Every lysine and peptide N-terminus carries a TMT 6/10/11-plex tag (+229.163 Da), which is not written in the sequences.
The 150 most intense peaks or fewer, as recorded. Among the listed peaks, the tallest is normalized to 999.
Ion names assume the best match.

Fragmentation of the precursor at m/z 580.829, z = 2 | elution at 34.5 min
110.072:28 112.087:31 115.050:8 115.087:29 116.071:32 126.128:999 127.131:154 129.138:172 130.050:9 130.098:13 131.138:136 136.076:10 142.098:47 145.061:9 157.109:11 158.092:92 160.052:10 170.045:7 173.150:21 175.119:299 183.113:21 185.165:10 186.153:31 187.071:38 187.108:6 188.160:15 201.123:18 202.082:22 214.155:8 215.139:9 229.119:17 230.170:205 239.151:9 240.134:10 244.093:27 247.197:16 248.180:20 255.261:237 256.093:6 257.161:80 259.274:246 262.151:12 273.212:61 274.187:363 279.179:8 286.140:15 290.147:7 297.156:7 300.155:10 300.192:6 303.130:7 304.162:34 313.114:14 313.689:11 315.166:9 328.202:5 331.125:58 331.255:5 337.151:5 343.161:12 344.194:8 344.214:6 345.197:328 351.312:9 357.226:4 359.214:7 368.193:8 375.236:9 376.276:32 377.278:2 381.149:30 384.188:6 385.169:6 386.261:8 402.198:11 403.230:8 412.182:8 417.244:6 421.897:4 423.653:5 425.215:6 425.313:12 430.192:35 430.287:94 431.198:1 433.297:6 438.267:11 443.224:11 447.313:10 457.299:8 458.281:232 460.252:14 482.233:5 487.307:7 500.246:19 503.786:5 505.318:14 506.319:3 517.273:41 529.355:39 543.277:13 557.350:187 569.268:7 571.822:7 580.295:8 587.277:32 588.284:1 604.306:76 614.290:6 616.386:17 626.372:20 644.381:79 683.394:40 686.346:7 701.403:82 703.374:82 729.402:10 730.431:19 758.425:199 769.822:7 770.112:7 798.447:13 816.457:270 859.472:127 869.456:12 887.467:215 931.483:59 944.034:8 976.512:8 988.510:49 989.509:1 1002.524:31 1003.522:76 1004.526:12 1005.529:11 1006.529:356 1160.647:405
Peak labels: 175.119 -> y1 | 274.187 -> y2 | 403.230 -> y3 | 460.252 -> y4 | 517.273 -> y5 | 604.306 -> y6 | 703.374 -> y7 | 816.457 -> y8 | 345.197 -> b1 | 458.281 -> b2 | 557.350 -> b3 | 644.381 -> b4 | 701.403 -> b5 | 758.425 -> b6 | 887.467 -> b7 | 157.109 -> y1-H2O | 158.092 -> y1-NH3 | 257.161 -> y2-NH3 | 443.224 -> y4-NH3 | 500.246 -> y5-NH3 | 587.277 -> y6-NH3 | 686.346 -> y7-NH3 | 798.447 -> y8-H2O | 626.372 -> b4-H2O | 683.394 -> b5-H2O | 869.456 -> b7-H2O | 430.287 -> a2 | 529.355 -> a3 | 616.386 -> a4 | 730.431 -> a6 | 859.472 -> a7 | 571.822 -> precursor-H2O++ | 1160.647 -> precursor | 115.050 -> internal GG | 145.061 -> internal SG | 187.071 -> internal GE | 187.108 -> internal VS | 201.123 -> internal EV-CO | 202.082 -> internal SGG | 229.119 -> internal EV | 244.093 -> internal GGE | 286.140 -> internal GEV | 300.192 -> internal LVS | 331.125 -> internal SGGE | 343.161 -> internal GGEV | 112.087 -> imm. R-NH3 | 230.170 -> tag ion | 126.128 -> reporter | 127.131 -> reporter | 129.138 -> reporter | 131.138 -> reporter | 588.284 -> y6-NH3 iso1
Top candidate: DLVSGGEVR - 0.99
Formula: C46[13C]4H86N13[15N]O17; Calculated mass: 1159.6400 Da; Explained intensity: 73%; Bonds covered: 8 of 8; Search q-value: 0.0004; Precursor neutral mass: 1159.643 Da

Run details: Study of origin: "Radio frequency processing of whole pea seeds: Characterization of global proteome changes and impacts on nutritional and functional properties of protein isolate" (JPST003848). Sample: Lathyrus oleraceus subsp. oleraceus. Conditions of this sample: material: seed protein isolate. The sample was digested using trypsin. The experiment used Q Exactive as its mass spectrometer.